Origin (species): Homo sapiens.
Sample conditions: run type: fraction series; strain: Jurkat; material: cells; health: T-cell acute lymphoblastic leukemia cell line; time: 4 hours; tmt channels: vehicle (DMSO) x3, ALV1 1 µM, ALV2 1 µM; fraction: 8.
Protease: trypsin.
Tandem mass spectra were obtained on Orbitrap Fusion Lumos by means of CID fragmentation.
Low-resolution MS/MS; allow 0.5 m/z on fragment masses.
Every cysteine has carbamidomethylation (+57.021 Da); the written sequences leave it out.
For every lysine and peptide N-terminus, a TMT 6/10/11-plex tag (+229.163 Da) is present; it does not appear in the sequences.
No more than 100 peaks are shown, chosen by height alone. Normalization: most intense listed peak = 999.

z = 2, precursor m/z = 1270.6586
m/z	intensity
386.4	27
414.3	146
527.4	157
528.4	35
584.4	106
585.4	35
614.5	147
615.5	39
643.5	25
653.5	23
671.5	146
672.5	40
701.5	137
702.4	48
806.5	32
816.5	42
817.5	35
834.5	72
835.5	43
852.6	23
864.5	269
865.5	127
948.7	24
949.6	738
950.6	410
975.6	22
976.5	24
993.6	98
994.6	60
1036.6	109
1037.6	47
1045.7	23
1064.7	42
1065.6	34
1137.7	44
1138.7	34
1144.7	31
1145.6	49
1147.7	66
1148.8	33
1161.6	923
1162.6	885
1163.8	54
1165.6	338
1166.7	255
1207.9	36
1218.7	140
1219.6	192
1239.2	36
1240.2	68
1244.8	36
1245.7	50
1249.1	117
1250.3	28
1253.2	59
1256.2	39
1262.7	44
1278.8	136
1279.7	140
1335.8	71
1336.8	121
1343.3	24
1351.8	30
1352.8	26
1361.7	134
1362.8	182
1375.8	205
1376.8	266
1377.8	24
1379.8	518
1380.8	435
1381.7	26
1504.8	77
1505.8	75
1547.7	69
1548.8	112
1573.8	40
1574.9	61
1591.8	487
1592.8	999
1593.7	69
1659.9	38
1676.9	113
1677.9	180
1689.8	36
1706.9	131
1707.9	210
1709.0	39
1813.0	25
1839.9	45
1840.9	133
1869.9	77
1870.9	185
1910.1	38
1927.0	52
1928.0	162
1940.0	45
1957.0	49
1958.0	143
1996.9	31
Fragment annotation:
| m/z | ion |
|---|---|
| 614.5 | y5+ |
| 701.5 | y6+ |
| 864.5 | y7+ |
| 993.6 | y8+ |
| 1064.7 | y9+ |
| 1161.6 | y10+ |
| 1262.7 | y11+ |
| 1375.8 | y12+ |
| 1504.8 | y13+ |
| 1591.8 | y14+ |
| 1706.9 | y15+ |
| 1869.9 | y16+ |
| 1957.0 | y17+ |
| 414.3 | b2+ |
| 527.4 | b3+ |
| 584.4 | b4+ |
| 671.5 | b5+ |
| 834.5 | b6+ |
| 949.6 | b7+ |
| 1036.6 | b8+ |
| 1165.6 | b9+ |
| 1278.8 | b10+ |
| 1379.8 | b11+ |
| 1547.7 | b13+ |
| 1676.9 | b14+ |
| 1839.9 | b15+ |
| 1927.0 | b16+ |
| 975.6 | y8-H2O+ |
| 976.5 | y8-NH3+ |
| 1144.7 | y10-NH3+ |
| 1245.7 | y11-NH3+ |
| 1573.8 | y14-H2O+ |
| 1689.8 | y15-NH3+ |
| 1940.0 | y17-NH3+ |
| 1996.9 | y18-NH3+ |
| 653.5 | b5-H2O+ |
| 816.5 | b6-H2O+ |
| 1147.7 | b9-H2O+ |
| 1361.7 | b11-H2O+ |
| 1362.8 | b11-NH3+ |
| 386.4 | a2+ |
| 643.5 | a5+ |
| 806.5 | a6+ |
| 1137.7 | a9+ |
| 1351.8 | a11+ |
| 528.4 | b3+ M+1 |
| 585.4 | b4+ M+1 |
| 615.5 | y5+ M+1 |
| 672.5 | b5+ M+1 |
| 702.4 | y6+ M+1 |
| 835.5 | b6+ M+1 |
| 865.5 | y7+ M+1 |
| 950.6 | b7+ M+1 |
| 994.6 | y8+ M+1 |
| 1037.6 | b8+ M+1 |
| 1065.6 | y9+ M+1 |
| 1148.8 | b9-H2O+ M+1 |
| 1166.7 | b9+ M+1 |
| 1380.8 | b11+ M+1 |
| 1505.8 | y13+ M+1 |
Putative IDs: {"AILGSYDSELTPAEYSPQLTR": 0.99}
Theoretical neutral mass: 2539.3009 Da | Matched intensity: 62% | Cleavages seen: 15 of 20